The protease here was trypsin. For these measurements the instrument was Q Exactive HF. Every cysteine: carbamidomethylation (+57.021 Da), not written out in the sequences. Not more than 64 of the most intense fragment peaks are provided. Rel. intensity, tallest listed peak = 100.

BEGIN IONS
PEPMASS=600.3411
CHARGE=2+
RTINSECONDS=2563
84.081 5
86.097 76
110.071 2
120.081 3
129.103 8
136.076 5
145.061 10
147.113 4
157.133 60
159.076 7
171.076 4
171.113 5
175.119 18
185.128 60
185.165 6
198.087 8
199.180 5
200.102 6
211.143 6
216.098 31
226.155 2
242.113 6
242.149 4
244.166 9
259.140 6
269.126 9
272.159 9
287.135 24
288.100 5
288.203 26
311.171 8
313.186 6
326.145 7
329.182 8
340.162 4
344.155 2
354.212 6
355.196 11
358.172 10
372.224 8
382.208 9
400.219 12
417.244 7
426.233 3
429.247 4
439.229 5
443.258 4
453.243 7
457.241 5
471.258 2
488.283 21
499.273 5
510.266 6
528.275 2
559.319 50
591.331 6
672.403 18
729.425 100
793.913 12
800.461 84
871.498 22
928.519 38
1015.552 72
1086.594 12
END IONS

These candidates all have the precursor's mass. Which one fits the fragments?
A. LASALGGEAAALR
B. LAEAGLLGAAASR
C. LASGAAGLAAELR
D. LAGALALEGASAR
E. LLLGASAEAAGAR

C fits best.

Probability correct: 0.99
Identified fragments: [(86.10, "imm. L/I"), (145.06, "int SG"), (157.13, "a2"), (159.08, "int AS"), (171.11, "int GL"), (175.12, "y1"), (185.13, "b2"), (198.09, "int ASG-18"), (200.10, "int GAA"), (216.10, "int ASG"), (242.15, "int AGL"), (244.17, "a3"), (272.16, "b3"), (287.14, "int ASGA"), (288.20, "y2"), (311.17, "b4-18"), (313.19, "int AAGL"), (329.18, "b4"), (372.22, "a5"), (382.21, "b5-18"), (400.22, "b5"), (417.24, "y3"), (443.26, "a6"), (453.24, "b6-18"), (471.26, "b6"), (488.28, "y4"), (499.27, "y11-18^2+"), (510.27, "b7-18"), (528.28, "b7"), (559.32, "y5"), (591.33, "p-18^2+"), (672.40, "y6"), (729.43, "y7"), (800.46, "y8"), (871.50, "y9"), (928.52, "y10"), (1015.55, "y11"), (1086.59, "y12")]